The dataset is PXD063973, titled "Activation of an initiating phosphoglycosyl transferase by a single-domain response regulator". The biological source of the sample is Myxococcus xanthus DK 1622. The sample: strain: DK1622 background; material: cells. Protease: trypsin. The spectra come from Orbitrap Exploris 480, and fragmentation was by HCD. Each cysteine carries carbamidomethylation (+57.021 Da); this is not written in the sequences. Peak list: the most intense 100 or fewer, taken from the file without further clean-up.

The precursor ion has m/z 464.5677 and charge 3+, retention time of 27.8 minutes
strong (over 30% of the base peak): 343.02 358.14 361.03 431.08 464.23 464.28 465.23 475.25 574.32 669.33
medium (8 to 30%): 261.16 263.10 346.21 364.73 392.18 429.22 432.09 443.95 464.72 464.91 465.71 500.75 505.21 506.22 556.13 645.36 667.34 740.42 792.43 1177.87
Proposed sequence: ELPMEFAVEAQK 0.90
Mods: none | Chemical formula: C62H98N14O20S | Theoretical neutral mass: 1390.6803 Da | Precursor mass error: +0.7 ppm | Matched intensity: 25% | Cleavages seen: 5 of 11 | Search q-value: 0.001 | Protein match: FeS assembly protein SufB (sufB, Q1DD60) | Organism: Myxococcus xanthus | Neutral mass: 1390.681 Da | Order not shown by the fragments: E1-E5, A10-K12
Peak identities:
346.21 y3
475.25 y4
574.32 y5
645.36 y6
792.43 y7
358.14 PME internal
505.21 PMEF internal